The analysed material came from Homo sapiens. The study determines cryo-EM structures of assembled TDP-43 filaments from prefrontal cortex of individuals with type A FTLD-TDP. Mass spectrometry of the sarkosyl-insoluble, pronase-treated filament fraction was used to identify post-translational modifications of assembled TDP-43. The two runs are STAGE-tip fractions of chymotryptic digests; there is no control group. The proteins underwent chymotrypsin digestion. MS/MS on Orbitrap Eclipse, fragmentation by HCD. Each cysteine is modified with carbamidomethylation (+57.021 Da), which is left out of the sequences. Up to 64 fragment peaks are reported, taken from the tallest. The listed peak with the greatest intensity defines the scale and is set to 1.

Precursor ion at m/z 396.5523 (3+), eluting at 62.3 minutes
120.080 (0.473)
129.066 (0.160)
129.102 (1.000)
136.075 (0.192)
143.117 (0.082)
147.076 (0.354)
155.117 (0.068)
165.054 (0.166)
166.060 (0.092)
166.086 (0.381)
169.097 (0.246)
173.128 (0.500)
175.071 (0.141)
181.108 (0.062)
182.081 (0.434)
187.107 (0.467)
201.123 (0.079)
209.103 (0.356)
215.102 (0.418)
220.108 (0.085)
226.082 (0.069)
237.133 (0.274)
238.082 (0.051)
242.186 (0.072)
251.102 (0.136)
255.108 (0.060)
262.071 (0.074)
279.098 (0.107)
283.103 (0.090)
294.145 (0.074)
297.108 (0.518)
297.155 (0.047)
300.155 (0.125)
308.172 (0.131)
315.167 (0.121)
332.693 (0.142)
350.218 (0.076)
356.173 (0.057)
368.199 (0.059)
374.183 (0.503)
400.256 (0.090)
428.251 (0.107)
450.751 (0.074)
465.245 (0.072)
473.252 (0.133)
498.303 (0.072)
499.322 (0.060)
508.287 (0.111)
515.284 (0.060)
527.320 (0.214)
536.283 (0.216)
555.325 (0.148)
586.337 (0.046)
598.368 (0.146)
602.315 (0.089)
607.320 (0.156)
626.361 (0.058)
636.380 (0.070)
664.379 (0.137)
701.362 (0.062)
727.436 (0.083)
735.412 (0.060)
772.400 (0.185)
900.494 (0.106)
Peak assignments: 166.086 (y1 +F), 374.183 (y3 +HA), 473.252 (y4 +V), 586.337 (y5 +I), 701.362 (y6 +D), 772.400 (y7 +A), 900.494 (y8 +K), 450.751 (y8++), 175.071 (b2 +SS), 602.315 (b6), 356.173 (y3-H2O), 147.076 (a2), 300.155 (internal ADI), 308.172 (internal VHA), 315.167 (internal KAD), 350.218 (internal IVH), 400.256 (internal SIKA), 428.251 (internal IKAD), 465.245 (internal DIVH), 120.080 (imm. F)
Match: SSIKADIVHAF [very strong]
Mass error: +0.4 ppm
Intensity explained: 30%
Cleavages seen: 8 of 10
Order not shown by the fragments: H9-A10